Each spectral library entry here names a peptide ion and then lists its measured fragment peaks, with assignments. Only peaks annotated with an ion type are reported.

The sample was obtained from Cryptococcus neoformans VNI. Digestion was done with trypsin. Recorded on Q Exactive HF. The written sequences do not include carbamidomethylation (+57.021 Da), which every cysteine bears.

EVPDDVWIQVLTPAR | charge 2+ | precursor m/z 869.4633
70.066 24 Imm-P
72.081 15 Imm-V
86.097 31 Imm-L/I
175.118 8 y1
201.123 52 a2
211.107 14 b2-H2O
213.086 12 int(PD)
229.118 26 b2
328.113 51 int(PDD)
343.208 100 y3
427.182 41 int(VPDD)
444.256 95 y4
538.213 11 b5-H2O
556.226 7 b5
557.340 29 y5
613.260 17 int(PDDVW)
637.281 9 b6-H2O
655.292 10 b6
656.407 20 y6
726.342 14 int(PDDVWI)
755.409 26 y13(2+)
784.466 20 y7
897.554 8 y8
Posterior probability: 0.99

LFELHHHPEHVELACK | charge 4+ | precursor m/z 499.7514
70.066 7 Imm-P
72.081 23 Imm-V
84.081 6 Imm-K-NH3
86.097 100 Imm-L/I
110.071 12 Imm-H
120.081 27 Imm-F
129.102 46 y1-H2O
130.086 4 y1-NH3
133.043 3 Imm-C(cam)
147.112 7 y1
233.164 38 a2
261.159 11 b2
275.125 4 int(HH)
277.118 4 int(FE)
307.144 4 y2
378.179 4 y3
390.200 3 b3
428.720 4 y7(2+)
491.265 7 y4
541.768 8 y9(2+)
579.281 8 y14(3+)
610.297 3 y10(2+)
620.307 5 y5
628.304 13 y15(3+)
639.313 3 b10(2+)
678.824 3 y11(2+)
Posterior probability: 0.99